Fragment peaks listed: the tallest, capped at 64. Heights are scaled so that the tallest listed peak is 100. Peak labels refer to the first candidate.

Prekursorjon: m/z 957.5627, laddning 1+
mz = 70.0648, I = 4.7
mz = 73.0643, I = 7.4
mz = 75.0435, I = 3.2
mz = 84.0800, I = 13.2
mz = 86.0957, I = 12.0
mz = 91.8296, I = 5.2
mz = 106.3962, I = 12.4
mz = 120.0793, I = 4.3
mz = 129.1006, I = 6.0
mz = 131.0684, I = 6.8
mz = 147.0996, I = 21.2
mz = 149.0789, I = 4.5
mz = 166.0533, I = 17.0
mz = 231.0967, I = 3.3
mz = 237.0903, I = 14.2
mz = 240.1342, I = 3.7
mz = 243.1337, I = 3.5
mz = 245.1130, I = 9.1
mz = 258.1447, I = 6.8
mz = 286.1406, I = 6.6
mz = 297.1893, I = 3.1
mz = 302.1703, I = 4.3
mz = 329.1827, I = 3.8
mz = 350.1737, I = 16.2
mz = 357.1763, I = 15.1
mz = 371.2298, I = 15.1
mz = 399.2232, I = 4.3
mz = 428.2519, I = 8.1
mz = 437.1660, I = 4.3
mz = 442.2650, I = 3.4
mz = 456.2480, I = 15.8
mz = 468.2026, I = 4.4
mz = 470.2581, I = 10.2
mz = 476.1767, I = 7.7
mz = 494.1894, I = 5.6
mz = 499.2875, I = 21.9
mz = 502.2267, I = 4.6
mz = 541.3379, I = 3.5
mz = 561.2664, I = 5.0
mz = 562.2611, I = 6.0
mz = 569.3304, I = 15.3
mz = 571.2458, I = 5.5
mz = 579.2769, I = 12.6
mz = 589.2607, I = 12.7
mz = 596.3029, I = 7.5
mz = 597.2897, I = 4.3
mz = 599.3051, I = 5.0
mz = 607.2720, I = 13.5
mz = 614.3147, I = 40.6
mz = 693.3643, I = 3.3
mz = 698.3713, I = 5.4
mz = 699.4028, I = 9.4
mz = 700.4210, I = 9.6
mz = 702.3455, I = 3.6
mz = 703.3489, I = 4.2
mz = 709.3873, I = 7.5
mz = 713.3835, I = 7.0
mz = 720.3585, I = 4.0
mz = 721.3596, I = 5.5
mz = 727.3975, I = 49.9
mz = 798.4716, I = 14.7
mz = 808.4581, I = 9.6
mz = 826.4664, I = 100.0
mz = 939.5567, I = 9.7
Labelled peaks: 700.4210 [y7], 258.1447 [b2 +KE], 371.2298 [b3 +I], 428.2519 [b4 +G], 499.2875 [b5 +A], 614.3147 [b6 +D], 727.3975 [b7 +L], 826.4664 [b8 +V], 569.3304 [y6-H2O], 596.3029 [b6-H2O], 597.2897 [b6-NH3], 709.3873 [b7-H2O], 808.4581 [b8-H2O], 699.4028 [a7], 798.4716 [a8], 939.5567 [precursor-H2O], 243.1337 [internal-EI], 357.1763 [internal-IGAD], 399.2232 [internal-ADLV], 84.0800 [Imm-K-NH3], 86.0957 [Imm-L/I]
Ranked matches:
- KEIGADLVL (0.99)
PTMs: none
Chemical formula: C43H76N10O14
Calculated monoisotopic mass: 956.5542 Da
Cleavages seen: 7 of 8
Taxon: Homo sapiens
Order not shown by the fragments: K1-E2

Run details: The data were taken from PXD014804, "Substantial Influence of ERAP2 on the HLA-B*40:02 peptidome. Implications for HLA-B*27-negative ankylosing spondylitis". The material is from Homo sapiens. Sample details: strain: HMy2.C1R transfected with HLA-B*40:02; material: B lymphoblastoid cells; extract: HLA class I-bound peptides (W6/32 immunoaffinity, acid elution). These peptides were analyzed without prior protease digestion. Tandem mass spectra were obtained on Q Exactive by means of HCD fragmentation.